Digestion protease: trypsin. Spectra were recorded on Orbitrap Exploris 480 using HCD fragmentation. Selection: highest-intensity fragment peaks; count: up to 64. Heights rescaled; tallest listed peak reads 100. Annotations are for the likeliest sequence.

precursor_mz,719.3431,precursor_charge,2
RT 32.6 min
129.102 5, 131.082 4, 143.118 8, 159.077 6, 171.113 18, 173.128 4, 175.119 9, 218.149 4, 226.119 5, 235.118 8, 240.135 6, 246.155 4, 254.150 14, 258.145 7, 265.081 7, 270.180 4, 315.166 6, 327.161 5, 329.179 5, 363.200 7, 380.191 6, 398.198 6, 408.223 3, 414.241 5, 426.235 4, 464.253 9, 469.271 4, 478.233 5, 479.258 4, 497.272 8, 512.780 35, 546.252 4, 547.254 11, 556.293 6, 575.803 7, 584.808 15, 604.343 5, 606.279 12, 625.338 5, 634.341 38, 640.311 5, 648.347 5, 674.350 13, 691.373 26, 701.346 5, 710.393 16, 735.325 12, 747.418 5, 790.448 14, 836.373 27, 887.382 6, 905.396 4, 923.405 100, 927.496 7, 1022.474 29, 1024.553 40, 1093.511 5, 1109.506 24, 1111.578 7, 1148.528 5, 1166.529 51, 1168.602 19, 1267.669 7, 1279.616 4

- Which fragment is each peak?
  175.119 = y1, 363.200 = y3, 606.279 = y5, 735.325 = y6, 836.373 = y7, 923.405 = y8, 1022.474 = y9, 1109.506 = y10, 1166.529 = y11, 1279.616 = y12, 640.311 = y12^2, 159.077 = b2, 329.179 = b4, 905.396 = y8-H2O, 546.252 = y10-H2O^2, 1148.528 = y11-H2O, 254.150 = b3-H2O, 497.272 = b6-H2O, 131.082 = a2, 240.135 = int. SLG-H2O, 258.145 = int. SLG

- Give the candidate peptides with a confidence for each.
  {"ASLGSVSTEQDSTR": 0.99}
Probable co-eluting peptide: AVVGSPHVSTASAVR/2 at m/z 719.39, with 171.113 = b2, 270.180 = b3, 604.343 = y6, 648.347 = b7, 691.373 = y7, 747.418 = b8, 927.496 = y9, 1024.553 = y10, 1168.602 = y12, 1267.669 = y13